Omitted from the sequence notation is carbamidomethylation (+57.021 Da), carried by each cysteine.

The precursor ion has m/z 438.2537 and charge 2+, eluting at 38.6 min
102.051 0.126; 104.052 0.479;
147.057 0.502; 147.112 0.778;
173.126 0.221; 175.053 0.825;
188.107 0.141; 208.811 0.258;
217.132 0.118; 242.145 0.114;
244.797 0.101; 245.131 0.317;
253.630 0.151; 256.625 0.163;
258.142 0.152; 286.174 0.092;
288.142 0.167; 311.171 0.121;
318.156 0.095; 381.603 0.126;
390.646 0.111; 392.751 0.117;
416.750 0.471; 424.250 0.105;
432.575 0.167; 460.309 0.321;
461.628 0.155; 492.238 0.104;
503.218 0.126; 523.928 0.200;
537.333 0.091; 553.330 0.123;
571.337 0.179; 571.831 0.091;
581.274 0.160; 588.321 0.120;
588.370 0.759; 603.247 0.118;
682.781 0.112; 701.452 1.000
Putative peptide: [+43.0058]-MLQSIIK
Certainty: 85%
Next best: another sequence or form (15%)
Mods: carbamylation on the N-terminus | Chemical formula: C38H70N10O11S | Calculated mass: 874.4946 Da | Precursor error: -2.0 ppm | Share of listed intensity explained: 52% | Backbone bonds with an ion: 5 of 6 | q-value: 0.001 | Measured neutral mass: 874.493 Da | Residues the ladder does not order: none
Fragment ions: 104.052 -> imm M | 147.057 -> a1 | 147.112 -> y1 | 175.053 -> b1 | 286.174 -> y5-NH3++ | 460.309 -> y4 | 503.218 -> b4 | 571.337 -> y5-NH3 | 588.370 -> y5 | 701.452 -> y6

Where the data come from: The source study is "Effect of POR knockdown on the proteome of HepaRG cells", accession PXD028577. Organism(s): Homo sapiens. Proteomic effects of CRISPR/Cas9-mediated POR knockdown in the human hepatic cell line HepaRG were studied. Two independent POR knockdown lines were compared with a vector control line using label-free LC-MS/MS, with three biological replicates each. The enzyme used for digestion was trypsin. Source instrument: 6550 iFunnel Q-TOF LC/MS.